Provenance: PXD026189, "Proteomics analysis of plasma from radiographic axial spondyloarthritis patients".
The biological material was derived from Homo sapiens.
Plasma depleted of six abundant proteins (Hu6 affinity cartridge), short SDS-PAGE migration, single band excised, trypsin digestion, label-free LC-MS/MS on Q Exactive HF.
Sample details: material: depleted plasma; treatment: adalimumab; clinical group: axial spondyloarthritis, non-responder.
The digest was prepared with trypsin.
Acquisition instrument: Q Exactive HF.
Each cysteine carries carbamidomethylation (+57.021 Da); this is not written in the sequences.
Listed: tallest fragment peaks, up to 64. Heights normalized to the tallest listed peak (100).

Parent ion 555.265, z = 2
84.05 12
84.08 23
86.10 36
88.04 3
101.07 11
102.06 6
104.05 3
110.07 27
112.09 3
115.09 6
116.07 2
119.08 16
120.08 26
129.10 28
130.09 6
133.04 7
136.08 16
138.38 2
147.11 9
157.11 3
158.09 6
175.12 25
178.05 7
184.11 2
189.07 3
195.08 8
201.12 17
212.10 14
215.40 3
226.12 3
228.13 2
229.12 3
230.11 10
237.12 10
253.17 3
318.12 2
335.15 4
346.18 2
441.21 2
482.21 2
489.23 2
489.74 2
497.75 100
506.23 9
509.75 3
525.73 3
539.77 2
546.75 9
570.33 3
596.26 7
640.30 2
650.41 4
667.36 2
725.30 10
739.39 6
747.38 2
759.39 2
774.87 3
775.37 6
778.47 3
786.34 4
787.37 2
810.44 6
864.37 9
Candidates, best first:
- DLRENFCR | highly likely
Monoisotopic mass: 1108.5084 Da; Bond coverage: 7 of 7; Measured neutral mass: 1108.515 Da; Order taken from the database: none
Fragment annotation:
ion	m/z
y(1)	175.12
y(2)	335.15
y(3)	482.21
y(4)	596.26
y(5)	725.30
y(6)(2+)	441.21
y(7)(2+)	497.75
b(2)	229.12
b(6)	775.37
y(1)-H2O	157.11
y(1)-NH3	158.09
y(2)-NH3	318.12
y(6)-NH3	864.37
y(7)-NH3(2+)	489.23
a(1)	88.04
a(2)	201.12
a(6)	747.38
precursor-NH3(2+)	546.75
Imm-E-H2O	84.05
Imm-L/I	86.10
Imm-E	102.06
Imm-R-NH3	112.09
Imm-F	120.08
Imm-C(cam)	133.04
y(7)-NH3(2+)+i	489.74